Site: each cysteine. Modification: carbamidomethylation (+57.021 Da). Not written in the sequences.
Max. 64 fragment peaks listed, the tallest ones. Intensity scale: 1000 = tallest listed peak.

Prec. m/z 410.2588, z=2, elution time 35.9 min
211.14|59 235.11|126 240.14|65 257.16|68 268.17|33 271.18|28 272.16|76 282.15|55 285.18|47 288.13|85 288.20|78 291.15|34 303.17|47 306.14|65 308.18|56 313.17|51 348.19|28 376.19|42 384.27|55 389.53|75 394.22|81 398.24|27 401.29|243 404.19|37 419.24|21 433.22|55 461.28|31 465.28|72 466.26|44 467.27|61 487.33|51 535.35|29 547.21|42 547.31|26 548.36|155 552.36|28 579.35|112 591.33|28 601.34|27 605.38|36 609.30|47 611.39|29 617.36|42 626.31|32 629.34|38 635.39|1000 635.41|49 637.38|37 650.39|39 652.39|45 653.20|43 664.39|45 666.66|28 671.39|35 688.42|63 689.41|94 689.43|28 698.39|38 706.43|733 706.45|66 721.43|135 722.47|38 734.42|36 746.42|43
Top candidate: IASFILR
Probability correct: 0.99
Close rivals: -
Modified residues: none
Chemical formula: C39H66N10O9
Calculated monoisotopic mass: 818.5014 Da
Share of listed intensity explained: 51%
Bonds covered: 5 of 6
From protein: Ribosomal RNA small subunit methyltransferase H (rsmH, B8H0A2)
Order taken from the database: L6-R7
Peak annotations: 635.39 [y5], 706.43 [y6], 401.29 [y3], 548.36 [y4], 235.11 [int SF], 689.41 [y6-NH3], 288.20 [y2], 272.16 [b3], 688.42 [y6-H2O], 461.28 [int SFIL], 271.18 [y2-NH3], 348.19 [int SFI]

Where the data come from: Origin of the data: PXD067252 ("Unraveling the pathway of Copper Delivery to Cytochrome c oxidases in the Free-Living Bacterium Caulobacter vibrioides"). This one is from Caulobacter vibrioides NA1000. Conditions of this sample: strain: NA1000; material: whole cells. The protease here was trypsin. The spectra were recorded on timsTOF Pro.